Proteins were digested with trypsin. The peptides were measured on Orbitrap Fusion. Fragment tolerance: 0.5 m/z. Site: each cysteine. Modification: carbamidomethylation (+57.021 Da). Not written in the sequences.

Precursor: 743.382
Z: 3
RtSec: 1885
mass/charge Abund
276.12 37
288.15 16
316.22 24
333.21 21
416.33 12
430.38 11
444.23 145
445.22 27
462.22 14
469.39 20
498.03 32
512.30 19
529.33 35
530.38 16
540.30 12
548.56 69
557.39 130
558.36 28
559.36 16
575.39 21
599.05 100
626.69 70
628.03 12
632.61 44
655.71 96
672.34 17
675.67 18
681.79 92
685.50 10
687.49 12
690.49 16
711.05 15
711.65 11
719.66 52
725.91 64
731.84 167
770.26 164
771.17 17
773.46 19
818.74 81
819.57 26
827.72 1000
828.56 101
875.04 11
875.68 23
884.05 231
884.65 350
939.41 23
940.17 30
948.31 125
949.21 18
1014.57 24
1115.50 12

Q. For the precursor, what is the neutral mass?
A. It is 2227.124 Da, since (m/z − 1.00728) × 3 gives that value.

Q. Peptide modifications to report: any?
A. No modification to report.

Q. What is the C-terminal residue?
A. R = arginine.

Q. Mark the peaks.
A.
* 469.39 = y8^2
* 498.03 = y9^2
* 548.56 = y10^2
* 599.05 = y11^2
* 655.71 = y12^2
* 719.66 = y13^2
* 770.26 = y14^2
* 827.72 = y15^2
* 884.05 = y16^2
* 948.31 = y17^2
* 632.61 = y17^3
* 681.79 = y18^3
* 575.39 = b5
* 316.22 = b3-H2O
* 444.23 = b4-H2O
* 557.39 = b5-H2O
* 1014.57 = b9-H2O
* 818.74 = y15-H2O^2 or y15-NH3^2
* 558.36 = b5-H2O iso1

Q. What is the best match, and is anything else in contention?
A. EGFQIDTQLTTGHLQEVVGR
Match probability: 0.99

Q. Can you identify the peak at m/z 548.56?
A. Identity of m/z 548.56: y10^2 - the last 10 residues (TGHLQEVVGR), charge 2+.

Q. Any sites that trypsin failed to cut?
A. Zero.

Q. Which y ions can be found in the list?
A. y8, y9, y10, y11, y12, y13, y14, y15, y16, y17 and y18.